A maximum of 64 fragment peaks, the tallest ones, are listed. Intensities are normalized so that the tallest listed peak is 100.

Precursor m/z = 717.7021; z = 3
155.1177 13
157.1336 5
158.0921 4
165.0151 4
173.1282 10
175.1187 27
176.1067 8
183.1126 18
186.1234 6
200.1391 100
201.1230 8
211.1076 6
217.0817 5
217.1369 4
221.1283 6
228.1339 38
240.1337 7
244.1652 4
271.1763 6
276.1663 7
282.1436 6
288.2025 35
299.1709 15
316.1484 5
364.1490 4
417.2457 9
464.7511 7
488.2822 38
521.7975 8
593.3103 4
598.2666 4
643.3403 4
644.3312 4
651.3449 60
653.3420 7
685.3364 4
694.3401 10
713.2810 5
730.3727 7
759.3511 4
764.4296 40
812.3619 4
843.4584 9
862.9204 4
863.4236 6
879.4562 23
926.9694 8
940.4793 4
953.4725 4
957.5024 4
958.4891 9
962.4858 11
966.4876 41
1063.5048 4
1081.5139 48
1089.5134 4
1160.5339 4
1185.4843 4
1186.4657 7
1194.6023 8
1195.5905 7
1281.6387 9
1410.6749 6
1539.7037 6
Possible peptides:
1) NLAKGKEESLDSDLYAELR (0.99)
Formula: C92H151N25O34
Monoisotopic mass: 2150.0855 Da
Bond coverage: 16 of 18
Source protein: Platelet basic protein (PPBP, P02775)
Protein positions: 44-62
Precursor neutral mass: 2150.084 Da
Order taken from the database: N1-L2, G5-K6
Ion assignments:
155.1177 13 none
157.1336 5 none
158.0921 4 y1-NH3+
165.0151 4 none
173.1282 10 internal-SL-CO
175.1187 27 y1+
176.1067 8 none
183.1126 18 internal-SL-H2O
186.1234 6 internal-KG
200.1391 100 a2+
201.1230 8 internal-SL
211.1076 6 b2-NH3+
217.0817 5 internal-ES
217.1369 4 none
221.1283 6 none
228.1339 38 b2+
240.1337 7 none
244.1652 4 none
271.1763 6 a3+
276.1663 7 none
282.1436 6 b3-NH3+
288.2025 35 y2+
299.1709 15 b3+
316.1484 5 internal-SLD
364.1490 4 internal-YAE
417.2457 9 y3+
464.7511 7 none
488.2822 38 y4+
521.7975 8 none
593.3103 4 b11++
598.2666 4 none
643.3403 4 none
644.3312 4 none
651.3449 60 y5+
653.3420 7 none
685.3364 4 b13-H2O++
694.3401 10 b13++
713.2810 5 none
730.3727 7 none
759.3511 4 none
764.4296 40 y6+
812.3619 4 none
843.4584 9 none
862.9204 4 y15++
863.4236 6 y15++ isotope
879.4562 23 y7+
926.9694 8 y16++
940.4793 4 b9-NH3+
953.4725 4 y17-H2O++
957.5024 4 b9+
958.4891 9 none
962.4858 11 y17++
966.4876 41 y8+
1063.5048 4 y9-H2O+
1081.5139 48 y9+
1089.5134 4 none
1160.5339 4 none
1185.4843 4 none
1186.4657 7 none
1194.6023 8 y10+
1195.5905 7 none
1281.6387 9 y11+
1410.6749 6 y12+
1539.7037 6 y13+

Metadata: The material is from Homo sapiens. Sample details: clinical group: rheumatoid arthritis; material: CD14+ monocytes; method: LC-MS/MS Q Exactive. Digestion of the proteins employed trypsin. Acquired with HCD fragmentation.